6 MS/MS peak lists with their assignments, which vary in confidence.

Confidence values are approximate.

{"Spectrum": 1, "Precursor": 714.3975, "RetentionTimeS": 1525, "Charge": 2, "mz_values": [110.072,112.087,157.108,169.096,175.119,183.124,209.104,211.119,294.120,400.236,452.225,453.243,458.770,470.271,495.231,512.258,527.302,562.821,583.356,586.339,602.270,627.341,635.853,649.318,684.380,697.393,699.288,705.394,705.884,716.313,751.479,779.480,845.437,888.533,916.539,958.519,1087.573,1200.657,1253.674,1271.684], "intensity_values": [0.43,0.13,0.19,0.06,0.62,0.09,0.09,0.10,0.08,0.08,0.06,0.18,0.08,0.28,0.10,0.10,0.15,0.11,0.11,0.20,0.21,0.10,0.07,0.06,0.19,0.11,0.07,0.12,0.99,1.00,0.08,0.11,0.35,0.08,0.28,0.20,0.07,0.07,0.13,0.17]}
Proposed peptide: RAIEIPVHHAER
Confidence in the match: 99%
Mods: none | Formula: C62H102N22O17 | Error: +0.8 ppm
Peak labels:
110.072	immonium H
112.087	immonium R-NH3
157.108	y1-H2O
175.119	y1
209.104	int. HA
211.119	b2-NH3
453.243	b4-NH3
458.770	b8++
470.271	b4
495.231	y4-NH3
512.258	y4
527.302	b9++
562.821	b10++
583.356	b5
627.341	b11++
649.318	y5
705.394	precursor-H2O++
705.884	precursor-NH3++
751.479	a7
779.480	b7
845.437	y7
916.539	b8
958.519	y8
1087.573	y9
1200.657	y10
1253.674	b11
1271.684	y11

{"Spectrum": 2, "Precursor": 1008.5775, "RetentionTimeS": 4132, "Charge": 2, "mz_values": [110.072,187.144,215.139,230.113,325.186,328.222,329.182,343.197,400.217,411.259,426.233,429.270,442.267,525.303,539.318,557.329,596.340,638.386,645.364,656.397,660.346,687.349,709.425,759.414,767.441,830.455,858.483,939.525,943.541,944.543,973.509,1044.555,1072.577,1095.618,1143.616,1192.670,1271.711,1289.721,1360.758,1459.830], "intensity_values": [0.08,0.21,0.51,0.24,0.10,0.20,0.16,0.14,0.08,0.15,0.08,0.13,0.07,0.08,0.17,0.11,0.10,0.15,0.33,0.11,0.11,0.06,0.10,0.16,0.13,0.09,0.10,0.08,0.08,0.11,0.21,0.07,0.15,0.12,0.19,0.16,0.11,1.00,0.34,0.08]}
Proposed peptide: TLLTQVAPPGVTAHVVDVAK
Confidence in the match: 99%
Mods: none | Formula: C91H154N24O27 | Error: -0.5 ppm
Peak labels:
110.072	immonium H
187.144	a2
215.139	b2
230.113	int. TQ
325.186	int. LTQ-H2O
328.222	b3
329.182	int. TQV
343.197	int. LTQ
400.217	int. TQVA
411.259	b4-H2O
426.233	int. PGVTA
429.270	b4
442.267	int. LTQV
539.318	b5-H2O
557.329	b5
638.386	b6-H2O
645.364	y13++
656.397	b6
709.425	b7-H2O
767.441	y7
939.525	y9
1095.618	y11
1192.670	y12
1271.711	y13-H2O
1289.721	y13
1360.758	y14
1459.830	y15

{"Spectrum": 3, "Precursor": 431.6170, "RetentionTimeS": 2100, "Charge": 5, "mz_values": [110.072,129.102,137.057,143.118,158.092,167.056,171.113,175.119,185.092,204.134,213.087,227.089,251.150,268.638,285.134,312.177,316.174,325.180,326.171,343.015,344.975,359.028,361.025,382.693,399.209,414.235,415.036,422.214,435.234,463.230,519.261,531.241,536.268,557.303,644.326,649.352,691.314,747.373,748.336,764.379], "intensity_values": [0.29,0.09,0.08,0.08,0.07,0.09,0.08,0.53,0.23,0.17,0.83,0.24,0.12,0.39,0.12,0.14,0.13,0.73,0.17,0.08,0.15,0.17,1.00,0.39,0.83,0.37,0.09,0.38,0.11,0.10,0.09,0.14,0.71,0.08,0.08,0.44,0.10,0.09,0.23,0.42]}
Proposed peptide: HHGGAALPSSSVNTPWHDRK
Confidence in the match: 60%
Peak labels:
110.072	immonium H
129.102	y1-H2O
531.241	b6
644.326	b7
747.373	y13-NH3++

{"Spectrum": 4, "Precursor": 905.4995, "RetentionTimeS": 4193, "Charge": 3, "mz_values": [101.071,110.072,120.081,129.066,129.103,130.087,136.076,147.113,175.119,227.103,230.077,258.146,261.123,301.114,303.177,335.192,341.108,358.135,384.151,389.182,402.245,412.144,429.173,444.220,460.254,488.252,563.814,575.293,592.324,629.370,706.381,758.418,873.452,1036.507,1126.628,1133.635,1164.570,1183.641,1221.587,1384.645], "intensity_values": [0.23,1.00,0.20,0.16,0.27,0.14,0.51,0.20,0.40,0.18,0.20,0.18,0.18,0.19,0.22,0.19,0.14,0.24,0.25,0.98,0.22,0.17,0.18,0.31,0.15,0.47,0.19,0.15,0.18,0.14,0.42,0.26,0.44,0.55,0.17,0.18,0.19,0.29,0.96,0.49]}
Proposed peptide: TGVILGHEGIGVVAEVGPGVTSLKPGDR
Confidence in the match: 90%
Mods: none | Formula: C119H200N34O38 | Error: +0.1 ppm
Peak labels:
110.072	immonium H
175.119	y1
258.146	b3
444.220	y4
563.814	y11++
592.324	y12++
706.381	y14++
1126.628	y11
1133.635	b12
1183.641	y12

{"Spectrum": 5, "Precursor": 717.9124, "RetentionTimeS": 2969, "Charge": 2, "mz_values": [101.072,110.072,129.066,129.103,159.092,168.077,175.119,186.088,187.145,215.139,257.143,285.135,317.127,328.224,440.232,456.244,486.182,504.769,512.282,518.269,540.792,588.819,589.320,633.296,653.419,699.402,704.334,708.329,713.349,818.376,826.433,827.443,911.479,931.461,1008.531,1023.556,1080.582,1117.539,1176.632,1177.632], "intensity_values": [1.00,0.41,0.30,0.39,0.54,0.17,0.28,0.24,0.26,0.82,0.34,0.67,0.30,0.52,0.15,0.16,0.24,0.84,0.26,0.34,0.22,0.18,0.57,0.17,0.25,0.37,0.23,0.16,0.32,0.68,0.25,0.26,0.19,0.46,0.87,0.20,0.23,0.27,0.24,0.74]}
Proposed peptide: TLIVPPDAPMRPK
Confidence in the match: 90%
Mods: none | Formula: C65H111N17O17S | Error: +2.6 ppm
Peak labels:
129.103	y1-H2O
187.145	a2
215.139	b2
328.224	b3
456.244	y8++
504.769	y9++
699.402	y6
911.479	y8
1008.531	y9

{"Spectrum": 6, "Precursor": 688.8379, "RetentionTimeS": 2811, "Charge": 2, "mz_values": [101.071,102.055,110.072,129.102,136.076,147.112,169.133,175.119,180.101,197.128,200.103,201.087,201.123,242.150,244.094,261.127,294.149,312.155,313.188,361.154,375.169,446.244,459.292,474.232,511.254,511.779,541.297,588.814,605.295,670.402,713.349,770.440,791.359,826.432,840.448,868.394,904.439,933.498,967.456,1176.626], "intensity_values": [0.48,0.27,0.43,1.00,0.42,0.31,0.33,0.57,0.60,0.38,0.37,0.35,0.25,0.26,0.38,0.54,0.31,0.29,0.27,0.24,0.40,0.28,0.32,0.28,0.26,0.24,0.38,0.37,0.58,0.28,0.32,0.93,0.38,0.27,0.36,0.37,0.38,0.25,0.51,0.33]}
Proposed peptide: QDAEYPVDAQLK
Confidence in the match: 90%
Mods: none | Formula: C60H93N15O22 | Error: -0.5 ppm
Peak labels:
101.071	a1
102.055	immonium E
129.102	y1-H2O
136.076	immonium Y
147.112	y1
244.094	b2
459.292	y4
770.440	y7
933.498	y8

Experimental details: Enzyme used for proteolysis: trypsin. The fragmentation method was HCD, and the measurements were made on Q Exactive HF.